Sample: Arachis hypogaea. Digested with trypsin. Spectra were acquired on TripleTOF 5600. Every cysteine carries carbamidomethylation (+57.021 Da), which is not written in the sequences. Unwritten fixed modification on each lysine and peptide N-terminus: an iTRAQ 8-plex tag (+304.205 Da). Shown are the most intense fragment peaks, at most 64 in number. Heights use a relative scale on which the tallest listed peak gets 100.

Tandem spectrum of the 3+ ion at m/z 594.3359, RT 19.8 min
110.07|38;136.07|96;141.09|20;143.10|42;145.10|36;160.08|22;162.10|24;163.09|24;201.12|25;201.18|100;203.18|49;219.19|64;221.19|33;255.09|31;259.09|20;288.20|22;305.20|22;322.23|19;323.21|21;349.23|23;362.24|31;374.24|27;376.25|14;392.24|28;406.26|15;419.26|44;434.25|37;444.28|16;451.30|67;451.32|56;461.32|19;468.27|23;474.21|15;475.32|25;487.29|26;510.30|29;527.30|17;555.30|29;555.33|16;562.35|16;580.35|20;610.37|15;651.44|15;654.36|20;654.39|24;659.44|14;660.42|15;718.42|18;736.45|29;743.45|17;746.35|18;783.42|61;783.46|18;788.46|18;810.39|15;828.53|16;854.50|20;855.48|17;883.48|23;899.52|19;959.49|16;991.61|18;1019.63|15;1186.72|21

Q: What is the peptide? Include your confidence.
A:
* SYVEVYGVEK (0.99)

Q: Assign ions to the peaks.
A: 136.07 [imm Y]; 392.24 [b1]; 451.32 [y1]; 562.35 [y2-H2O]; 580.35 [y2]; 654.39 [b3]; 736.45 [y4]; 783.42 [b4]; 899.52 [y5]

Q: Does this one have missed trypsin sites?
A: The peptide contains none.